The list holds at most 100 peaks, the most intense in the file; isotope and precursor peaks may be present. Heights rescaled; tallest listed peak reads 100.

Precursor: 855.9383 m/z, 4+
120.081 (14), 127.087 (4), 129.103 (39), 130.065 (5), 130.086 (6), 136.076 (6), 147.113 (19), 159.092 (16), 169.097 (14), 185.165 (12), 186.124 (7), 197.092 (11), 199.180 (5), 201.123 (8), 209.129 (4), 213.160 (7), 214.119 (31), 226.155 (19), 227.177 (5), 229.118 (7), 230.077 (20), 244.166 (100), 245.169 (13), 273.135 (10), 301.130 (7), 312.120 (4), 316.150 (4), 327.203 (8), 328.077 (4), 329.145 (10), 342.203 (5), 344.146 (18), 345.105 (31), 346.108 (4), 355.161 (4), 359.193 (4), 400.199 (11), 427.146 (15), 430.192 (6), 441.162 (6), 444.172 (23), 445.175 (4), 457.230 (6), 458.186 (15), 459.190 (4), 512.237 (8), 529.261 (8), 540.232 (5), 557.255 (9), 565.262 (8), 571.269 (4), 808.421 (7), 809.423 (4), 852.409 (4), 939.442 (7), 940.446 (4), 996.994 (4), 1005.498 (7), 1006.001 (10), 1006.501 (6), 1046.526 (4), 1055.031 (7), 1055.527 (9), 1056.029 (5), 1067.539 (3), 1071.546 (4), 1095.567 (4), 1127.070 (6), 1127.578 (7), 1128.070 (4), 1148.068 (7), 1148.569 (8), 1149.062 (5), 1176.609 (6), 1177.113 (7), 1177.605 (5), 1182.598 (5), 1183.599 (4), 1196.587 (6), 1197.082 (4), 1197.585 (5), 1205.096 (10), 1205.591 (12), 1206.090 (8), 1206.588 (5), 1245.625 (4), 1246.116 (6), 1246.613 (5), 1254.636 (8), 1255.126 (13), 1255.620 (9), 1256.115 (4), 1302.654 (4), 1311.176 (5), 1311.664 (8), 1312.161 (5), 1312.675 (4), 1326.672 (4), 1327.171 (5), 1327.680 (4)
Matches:
#1 VNDDIIVNWVN[Deamidated]ETLREAKKSSSISSFKDPK: 80%
#2 VNDDIIVN[Deamidated]WVNETLREAKKSSSISSFKDPK: 5%
Taxon: Homo sapiens
Explained peaks (first sequence): 147.113 y1+, 244.166 y2+, 359.193 y3+, 808.421 y7+, 1095.567 y10+, 1182.598 y11+, 1176.609 y21++, 1326.672 y23++, 214.119 b2+, 329.145 b3+, 444.172 b4+, 557.255 b5+, 129.103 y1-H2O+, 130.086 y1-NH3+, 226.155 y2-H2O+, 197.092 b2-NH3+, 312.120 b3-NH3+, 427.146 b4-NH3+, 540.232 b5-NH3+, 186.124 a2+, 529.261 a5+, 327.203 int IVN, 342.203 int DII, 344.146 int DDI, 345.105 int NDD, 400.199 int VNW, 457.230 int DDII, 458.186 int NDDI, 120.081 F immonium, 159.092 W immonium, 245.169 y2+ isotope, 346.108 int NDD isotope, 445.175 b4+ isotope, 459.190 int NDDI isotope, 809.423 y7+ isotope, 1177.113 y21++ isotope, 1177.605 y21++ 2nd isotope, 1183.599 y11+ isotope, 1327.171 y23++ isotope, 1327.680 y23++ 2nd isotope

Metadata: The sample was taken from Homo sapiens. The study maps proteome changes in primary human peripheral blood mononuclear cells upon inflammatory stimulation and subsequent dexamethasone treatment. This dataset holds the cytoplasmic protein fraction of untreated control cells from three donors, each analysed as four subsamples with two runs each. Conditions of this sample: material: peripheral blood mononuclear cells; treatment: untreated control; extract: cytoplasmic proteins; method: LC-MS/MS, Q Exactive. Proteins were cut into peptides with trypsin. The data were collected using HCD fragmentation.